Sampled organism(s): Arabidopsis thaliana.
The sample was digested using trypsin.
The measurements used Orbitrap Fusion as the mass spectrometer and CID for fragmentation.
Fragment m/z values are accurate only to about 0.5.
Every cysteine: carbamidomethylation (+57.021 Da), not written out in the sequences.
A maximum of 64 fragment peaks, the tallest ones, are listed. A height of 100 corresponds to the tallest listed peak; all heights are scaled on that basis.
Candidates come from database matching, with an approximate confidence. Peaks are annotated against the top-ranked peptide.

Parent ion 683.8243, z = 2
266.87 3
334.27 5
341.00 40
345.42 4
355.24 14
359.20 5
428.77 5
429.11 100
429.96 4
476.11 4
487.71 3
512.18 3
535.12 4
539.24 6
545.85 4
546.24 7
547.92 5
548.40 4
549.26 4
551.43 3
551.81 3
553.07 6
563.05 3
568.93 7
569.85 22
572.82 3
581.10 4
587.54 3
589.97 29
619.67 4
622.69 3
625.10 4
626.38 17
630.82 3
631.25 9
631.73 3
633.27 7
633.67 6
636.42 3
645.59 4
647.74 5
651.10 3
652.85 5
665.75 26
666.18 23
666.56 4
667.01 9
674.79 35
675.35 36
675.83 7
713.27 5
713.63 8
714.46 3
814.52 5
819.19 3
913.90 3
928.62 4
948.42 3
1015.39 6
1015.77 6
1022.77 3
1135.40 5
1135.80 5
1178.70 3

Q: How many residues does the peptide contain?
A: Peptide length = 13 residues.

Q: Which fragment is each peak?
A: 345.42 -> y3 +IGR, 539.24 -> y5 +GH, 626.38 -> y6 +S, 713.63 -> y7 +S, 814.52 -> y8 +T, 928.62 -> y9 +N, 1178.70 -> y11 +YS, 589.97 -> y11 2+, 334.27 -> b3-H2O, 636.42 -> b6-H2O, 674.79 -> prec-H2O 2+, 714.46 -> y7 isotope

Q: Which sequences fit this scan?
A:
  TSYSNTSSGHIGR (99%)

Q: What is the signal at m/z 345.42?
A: At m/z 345.42: y3, corresponding to the last 3 residues (IGR), charge 1+.

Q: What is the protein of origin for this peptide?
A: Protein MEI2-like 1 (ML1, Q8W4I9), residues 396 to 408 (not unique: other genes encoding it, 3).